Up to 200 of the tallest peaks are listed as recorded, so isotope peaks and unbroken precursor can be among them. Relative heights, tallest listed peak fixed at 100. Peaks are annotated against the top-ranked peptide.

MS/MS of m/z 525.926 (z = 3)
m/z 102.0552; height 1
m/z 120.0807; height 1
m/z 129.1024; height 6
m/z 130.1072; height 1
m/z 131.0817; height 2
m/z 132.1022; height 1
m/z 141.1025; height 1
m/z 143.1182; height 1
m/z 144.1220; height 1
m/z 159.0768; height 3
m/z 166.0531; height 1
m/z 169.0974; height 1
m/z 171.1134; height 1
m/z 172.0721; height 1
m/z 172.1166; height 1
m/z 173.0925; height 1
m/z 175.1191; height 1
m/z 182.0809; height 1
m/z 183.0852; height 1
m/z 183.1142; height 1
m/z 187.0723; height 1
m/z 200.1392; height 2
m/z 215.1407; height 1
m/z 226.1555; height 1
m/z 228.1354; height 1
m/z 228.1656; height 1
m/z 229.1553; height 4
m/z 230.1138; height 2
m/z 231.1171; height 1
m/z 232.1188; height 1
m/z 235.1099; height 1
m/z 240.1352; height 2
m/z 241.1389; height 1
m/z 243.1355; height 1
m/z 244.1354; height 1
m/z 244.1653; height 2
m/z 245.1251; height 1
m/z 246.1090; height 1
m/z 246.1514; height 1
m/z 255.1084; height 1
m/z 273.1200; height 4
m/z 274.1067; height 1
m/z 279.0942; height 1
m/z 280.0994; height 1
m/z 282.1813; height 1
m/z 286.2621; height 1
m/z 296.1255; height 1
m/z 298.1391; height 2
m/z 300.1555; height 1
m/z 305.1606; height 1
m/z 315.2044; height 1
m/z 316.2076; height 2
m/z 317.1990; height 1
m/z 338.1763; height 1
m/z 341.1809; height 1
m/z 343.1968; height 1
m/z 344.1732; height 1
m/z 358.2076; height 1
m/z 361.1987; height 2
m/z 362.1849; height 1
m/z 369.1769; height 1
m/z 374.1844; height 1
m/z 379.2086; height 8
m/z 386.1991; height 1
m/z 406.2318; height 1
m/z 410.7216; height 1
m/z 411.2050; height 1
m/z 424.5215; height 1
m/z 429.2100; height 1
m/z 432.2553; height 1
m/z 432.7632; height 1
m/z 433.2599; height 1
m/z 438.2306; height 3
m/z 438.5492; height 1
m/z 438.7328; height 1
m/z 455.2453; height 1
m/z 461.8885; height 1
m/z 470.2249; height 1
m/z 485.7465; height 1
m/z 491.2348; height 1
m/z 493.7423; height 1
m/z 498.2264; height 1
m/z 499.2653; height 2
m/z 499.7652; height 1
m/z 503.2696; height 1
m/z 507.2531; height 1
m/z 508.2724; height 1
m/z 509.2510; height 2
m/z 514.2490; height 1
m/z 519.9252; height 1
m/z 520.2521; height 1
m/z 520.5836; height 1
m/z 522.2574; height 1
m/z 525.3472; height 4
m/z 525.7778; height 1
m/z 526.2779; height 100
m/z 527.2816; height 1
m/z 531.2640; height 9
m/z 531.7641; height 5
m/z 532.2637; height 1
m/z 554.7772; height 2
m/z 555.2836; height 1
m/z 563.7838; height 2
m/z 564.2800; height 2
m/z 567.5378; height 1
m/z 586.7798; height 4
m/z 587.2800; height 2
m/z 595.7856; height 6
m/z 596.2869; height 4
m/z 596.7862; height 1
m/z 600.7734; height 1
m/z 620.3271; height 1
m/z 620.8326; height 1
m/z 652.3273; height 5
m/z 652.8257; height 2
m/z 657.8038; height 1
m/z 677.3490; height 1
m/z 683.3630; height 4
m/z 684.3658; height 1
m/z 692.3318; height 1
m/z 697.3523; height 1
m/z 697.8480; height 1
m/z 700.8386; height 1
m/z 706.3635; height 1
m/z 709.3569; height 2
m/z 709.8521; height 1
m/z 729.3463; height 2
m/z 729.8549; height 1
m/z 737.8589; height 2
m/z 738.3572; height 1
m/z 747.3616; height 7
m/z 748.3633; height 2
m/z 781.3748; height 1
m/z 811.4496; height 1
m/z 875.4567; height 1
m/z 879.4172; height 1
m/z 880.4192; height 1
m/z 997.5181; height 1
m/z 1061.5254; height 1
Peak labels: 175.1191 (y1), 503.2696 (y4), 747.3616 (y6), 374.1844 (y6++), 875.4567 (y7), 438.2306 (y7++), 1061.5254 (y9), 531.2640 (y9++), 595.7856 (y10++), 652.3273 (y11++), 737.8589 (y13++), 159.0768 (b2), 273.1200 (b3), 683.3630 (y6-CH4SO), 406.2318 (y7-CH4SO++), 997.5181 (y9-CH4SO), 499.2653 (y9-CH4SO++), 522.2574 (y9-H2O++), 563.7838 (y10-CH4SO++), 586.7798 (y10-H2O++), 620.3271 (y11-CH4SO++), 700.8386 (y12-NH3++), 729.3463 (y13-NH3++), 255.1084 (b3-H2O), 369.1769 (b4-NH3), 131.0817 (a2), 245.1251 (a3), 519.9252 (parent-H2O+++), 520.2521 (parent-NH3+++), 172.0721 (int(GN)), 187.0723 (int(EG)), 200.1392 (int(NL-CO)), 215.1407 (int(LE-CO)), 226.1555 (int(KP)), 228.1354 (int(NL)), 243.1355 (int(LE)), 300.1555 (int(LEG)), 102.0552 (imm. E), 438.7328 (y7++ 13C), 499.7652 (y9-CH4SO++ 13C), 520.5836 (parent-NH3+++ 13C), 531.7641 (y9++ 13C), 532.2637 (y9++ 13C2), 564.2800 (y10-CH4SO++ 13C), 587.2800 (y10-H2O++ 13C), 596.2869 (y10++ 13C), 596.7862 (y10++ 13C2), 620.8326 (y11-CH4SO++ 13C), 652.8257 (y11++ 13C), 684.3658 (y6-CH4SO 13C), 738.3572 (y13++ 13C), 748.3633 (y6 13C)
Top hit: TGNLEGEKPM[+15.9949]WAAR
Confidence: 99%
Could also be: n/a
Modified residues: oxidation on M10
Formula: C67H106N20O22S
Calculated monoisotopic mass: 1574.7511 Da
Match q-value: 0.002
Source protein: Thiamine thiazole synthase (thi4, A0A1M6K7G9)
Position in protein: 190-203

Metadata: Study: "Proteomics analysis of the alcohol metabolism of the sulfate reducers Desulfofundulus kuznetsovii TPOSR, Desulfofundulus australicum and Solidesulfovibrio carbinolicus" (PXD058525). Recorded for this sample: organism: Desulfofundulus kuznetsovii; strain: TPOSR; material: cells; genotype: wild type; treatment: electron donor: lactate (control); dose: 20 mM; time: mid-exponential phase; setting: 55 °C. Peptides were generated by digestion with trypsin. The mass spectrometer used was Orbitrap Exploris 480, with HCD as the fragmentation method.